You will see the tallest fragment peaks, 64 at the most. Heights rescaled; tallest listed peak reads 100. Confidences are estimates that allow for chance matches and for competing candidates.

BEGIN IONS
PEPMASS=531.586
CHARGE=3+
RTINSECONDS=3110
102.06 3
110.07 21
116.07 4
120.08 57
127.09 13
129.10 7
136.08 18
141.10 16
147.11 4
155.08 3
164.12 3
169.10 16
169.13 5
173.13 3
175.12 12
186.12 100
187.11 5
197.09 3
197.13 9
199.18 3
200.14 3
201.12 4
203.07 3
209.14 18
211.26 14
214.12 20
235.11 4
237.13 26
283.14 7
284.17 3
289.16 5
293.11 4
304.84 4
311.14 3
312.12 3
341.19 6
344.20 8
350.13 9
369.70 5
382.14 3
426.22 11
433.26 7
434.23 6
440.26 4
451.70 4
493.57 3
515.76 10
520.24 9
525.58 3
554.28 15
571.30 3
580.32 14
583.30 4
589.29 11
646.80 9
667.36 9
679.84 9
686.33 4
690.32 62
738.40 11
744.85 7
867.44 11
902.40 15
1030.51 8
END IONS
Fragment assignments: 175.12 is y1, 289.16 is y2, 426.22 is y3, 554.28 is y4, 667.36 is y5, 738.40 is y6, 369.70 is y6^2, 867.44 is y7, 434.23 is y7^2, 1030.51 is y8, 515.76 is y8^2, 589.29 is y9^2, 646.80 is y10^2, 690.32 is y11^2, 493.57 is y12^3, 214.12 is b2, 197.09 is b2-NH3, 186.12 is a2, 525.58 is prec-H2O^3, 169.10 is int VS-H2O, 187.11 is int VS, 203.07 is int SD, 283.14 is int FY-CO, 293.11 is int YE, 311.14 is int FY, 350.13 is int SDF, 102.06 is immonium E, 110.07 is immonium H, 120.08 is immonium F, 136.08 is immonium Y
Peptide call: NVSDFYEALQHNR (99%)
Modifications: none
Formula: C69H101N21O23
Cleavages seen: 12 of 12
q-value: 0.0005
Source protein: Cell division topological determinant MinJ (minJ, O34375)
Organism: Bacillus subtilis
Measured neutral mass: 1591.736 Da

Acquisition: The material is from Bacillus subtilis subsp. subtilis str. 168. The sample: strain: 168; material: cell debris (insoluble fraction); treatment: in-cell crosslinking with DSSO; fraction: SCX 14. Cleaved with trypsin. What were the spectra measured on? Q Exactive HF.